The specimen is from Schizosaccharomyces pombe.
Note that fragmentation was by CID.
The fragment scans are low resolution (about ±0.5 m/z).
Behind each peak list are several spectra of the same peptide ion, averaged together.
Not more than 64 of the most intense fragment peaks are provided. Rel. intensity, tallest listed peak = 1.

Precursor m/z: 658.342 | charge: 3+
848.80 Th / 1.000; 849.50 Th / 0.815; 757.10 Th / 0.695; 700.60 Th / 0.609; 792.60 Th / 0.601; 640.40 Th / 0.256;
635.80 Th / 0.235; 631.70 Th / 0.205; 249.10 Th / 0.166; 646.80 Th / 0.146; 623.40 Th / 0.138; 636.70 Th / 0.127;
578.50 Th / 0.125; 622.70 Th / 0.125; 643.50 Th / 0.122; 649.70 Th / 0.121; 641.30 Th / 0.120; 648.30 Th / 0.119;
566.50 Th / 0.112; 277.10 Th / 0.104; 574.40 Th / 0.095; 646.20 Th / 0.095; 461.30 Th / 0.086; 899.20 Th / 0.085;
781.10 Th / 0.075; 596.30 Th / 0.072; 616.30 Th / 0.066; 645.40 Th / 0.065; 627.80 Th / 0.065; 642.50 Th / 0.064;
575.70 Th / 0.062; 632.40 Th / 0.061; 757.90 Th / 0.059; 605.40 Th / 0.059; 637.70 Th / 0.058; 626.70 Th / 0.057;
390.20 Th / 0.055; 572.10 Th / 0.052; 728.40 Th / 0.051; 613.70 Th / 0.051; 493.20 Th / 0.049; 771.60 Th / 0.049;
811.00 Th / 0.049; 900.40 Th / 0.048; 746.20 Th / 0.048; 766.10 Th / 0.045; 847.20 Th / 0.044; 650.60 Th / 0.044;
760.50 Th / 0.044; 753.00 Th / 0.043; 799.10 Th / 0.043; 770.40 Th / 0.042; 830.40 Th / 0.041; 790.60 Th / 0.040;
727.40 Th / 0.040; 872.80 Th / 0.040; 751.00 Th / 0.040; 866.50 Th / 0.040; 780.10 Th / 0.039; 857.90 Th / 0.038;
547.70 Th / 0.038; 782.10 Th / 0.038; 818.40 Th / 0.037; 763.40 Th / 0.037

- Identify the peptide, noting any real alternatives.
  YILAIEDPFEISHNVGR
Confidence: high, 99%

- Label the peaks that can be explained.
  {"249.10": "a(2)", "277.10": "b(2)", "390.20": "b(3)", "461.30": "b(4)", "566.50": "y(15)^3", "574.40": "b(5)", "578.50": "y(10)^2", "635.80": "y(11)^2", "700.60": "y(12)^2", "757.10": "y(13)^2", "792.60": "y(14)^2", "818.40": "b(7)", "848.80": "y(15)^2"}

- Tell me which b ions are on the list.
  b2, b3, b4, b5 and b7.

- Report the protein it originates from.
  Terminal uridylyltransferase cid1 (cid1, O13833), residues 324 to 340.

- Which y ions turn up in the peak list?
  y10, y11, y12, y13, y14 and y15.